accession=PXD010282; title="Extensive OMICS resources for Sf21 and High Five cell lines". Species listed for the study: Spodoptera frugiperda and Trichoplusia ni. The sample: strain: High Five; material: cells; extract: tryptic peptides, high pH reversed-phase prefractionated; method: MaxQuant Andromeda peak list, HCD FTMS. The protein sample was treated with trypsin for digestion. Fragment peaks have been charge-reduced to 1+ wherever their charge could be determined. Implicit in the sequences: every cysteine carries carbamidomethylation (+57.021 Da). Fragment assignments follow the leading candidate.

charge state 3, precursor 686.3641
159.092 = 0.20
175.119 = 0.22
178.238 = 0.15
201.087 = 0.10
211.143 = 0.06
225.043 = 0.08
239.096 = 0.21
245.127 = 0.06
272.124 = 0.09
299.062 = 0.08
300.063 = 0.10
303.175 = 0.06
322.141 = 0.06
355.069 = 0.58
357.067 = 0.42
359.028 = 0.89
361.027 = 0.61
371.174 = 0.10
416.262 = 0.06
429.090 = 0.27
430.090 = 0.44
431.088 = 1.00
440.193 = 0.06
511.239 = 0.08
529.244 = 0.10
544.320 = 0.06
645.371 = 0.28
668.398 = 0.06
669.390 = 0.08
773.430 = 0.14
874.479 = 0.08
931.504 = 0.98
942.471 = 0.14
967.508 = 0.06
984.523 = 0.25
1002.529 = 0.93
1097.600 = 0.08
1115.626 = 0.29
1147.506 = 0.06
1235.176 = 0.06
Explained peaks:
m/z 175.119: y1
m/z 303.175: y2
m/z 416.262: y3
m/z 544.320: y4
m/z 645.371: y5
m/z 773.430: y6
m/z 874.479: y7
m/z 931.504: y8
m/z 1002.529: y9
m/z 1115.626: y10
m/z 201.087: b2
m/z 272.124: b3
m/z 529.244: b5
m/z 942.471: b9
m/z 984.523: y9-H2O
m/z 1097.600: y10-H2O
m/z 440.193: b4-H2O
m/z 511.239: b5-H2O
m/z 159.092: imm. W
Candidates:
* EAAWAVSNILAGTQTQIQR | almost certain
Modifications: none; Calculated monoisotopic mass: 2056.0702 Da; Error: +0.2 ppm; Backbone bonds with an ion: 13 of 18; Protein match: Importin subunit alpha (LOC113498599, A0A7E5W2I6); Location: 346-364; Protein's organism: Trichoplusia ni; Measured neutral mass: 2056.070 Da